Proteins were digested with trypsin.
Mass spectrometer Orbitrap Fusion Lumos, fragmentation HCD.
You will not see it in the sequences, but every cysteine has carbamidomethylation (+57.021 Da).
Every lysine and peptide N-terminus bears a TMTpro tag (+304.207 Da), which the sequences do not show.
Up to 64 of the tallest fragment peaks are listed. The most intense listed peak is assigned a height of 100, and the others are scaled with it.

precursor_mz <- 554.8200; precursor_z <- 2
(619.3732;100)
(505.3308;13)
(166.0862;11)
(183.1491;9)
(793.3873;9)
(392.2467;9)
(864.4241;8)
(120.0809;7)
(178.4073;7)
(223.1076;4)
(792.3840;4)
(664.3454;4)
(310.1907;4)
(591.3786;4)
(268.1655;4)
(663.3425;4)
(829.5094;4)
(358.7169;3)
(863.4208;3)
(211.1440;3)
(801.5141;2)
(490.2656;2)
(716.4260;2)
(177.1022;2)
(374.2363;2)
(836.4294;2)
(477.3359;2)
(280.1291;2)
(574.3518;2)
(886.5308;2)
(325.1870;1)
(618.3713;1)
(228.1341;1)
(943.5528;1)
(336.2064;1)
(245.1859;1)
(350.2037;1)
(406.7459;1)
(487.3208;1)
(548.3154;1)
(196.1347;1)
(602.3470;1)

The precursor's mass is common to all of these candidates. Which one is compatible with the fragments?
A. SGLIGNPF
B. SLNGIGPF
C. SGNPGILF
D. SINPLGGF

Choice D (SINPLGGF). Matching b and y ions: 3 for A, 6 for B, 3 for C and 11 for D.

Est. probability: 99%
Peak annotations: 166.0862 = y1, 223.1076 = y2, 280.1291 = y3, 490.2656 = y5, 392.2467 = b1, 505.3308 = b2, 619.3732 = b3, 716.4260 = b4, 829.5094 = b5, 886.5308 = b6, 943.5528 = b7, 487.3208 = b2-H2O, 602.3470 = b3-NH3, 477.3359 = a2, 591.3786 = a3, 801.5141 = a5, 183.1491 = internal-PL-CO, 211.1440 = internal-PL, 228.1341 = internal-IN, 268.1655 = internal-PLG, 325.1870 = internal-INP, 120.0809 = Imm-F